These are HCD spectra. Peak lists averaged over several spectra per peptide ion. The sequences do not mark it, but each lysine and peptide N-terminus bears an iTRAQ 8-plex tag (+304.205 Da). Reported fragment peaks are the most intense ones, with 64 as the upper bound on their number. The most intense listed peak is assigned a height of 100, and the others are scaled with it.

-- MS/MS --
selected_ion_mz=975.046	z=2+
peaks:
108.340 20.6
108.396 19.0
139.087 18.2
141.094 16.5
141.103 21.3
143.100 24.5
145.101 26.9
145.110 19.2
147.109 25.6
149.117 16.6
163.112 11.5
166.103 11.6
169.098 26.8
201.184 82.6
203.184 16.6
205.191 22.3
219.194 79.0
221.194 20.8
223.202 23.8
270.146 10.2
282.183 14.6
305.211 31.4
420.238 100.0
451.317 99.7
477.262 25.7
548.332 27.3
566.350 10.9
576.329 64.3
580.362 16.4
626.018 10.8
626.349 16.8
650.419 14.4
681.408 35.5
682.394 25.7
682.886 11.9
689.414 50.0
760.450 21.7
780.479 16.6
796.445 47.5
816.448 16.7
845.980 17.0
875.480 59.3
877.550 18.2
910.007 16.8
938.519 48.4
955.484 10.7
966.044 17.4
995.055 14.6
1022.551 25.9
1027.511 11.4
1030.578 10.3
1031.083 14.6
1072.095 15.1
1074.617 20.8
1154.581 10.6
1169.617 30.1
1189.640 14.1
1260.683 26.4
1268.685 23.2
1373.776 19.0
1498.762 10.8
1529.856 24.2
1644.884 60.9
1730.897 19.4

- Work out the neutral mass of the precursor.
  With 1.00728 as the proton mass, (m/z − 1.00728) × 2 = 1948.077 Da.

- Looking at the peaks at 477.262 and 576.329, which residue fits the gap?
  With a residue mass of 99.068, valine (V) matches the gap of 99.067.

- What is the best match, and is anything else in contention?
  {"DGVIADFFVTEK": "99%"}

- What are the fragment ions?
  305.211	tag ion
420.238	b1
451.317	y1
477.262	b2
548.332	a3
576.329	b3
580.362	y2
681.408	y3
689.414	b4
760.450	b5
780.479	y4
875.480	b6
966.044	precursor-H2O 2+
1022.551	b7
1074.617	y6
1169.617	b8
1189.640	y7
1260.683	y8
1268.685	b9
1373.776	y9
1498.762	b11
1529.856	y11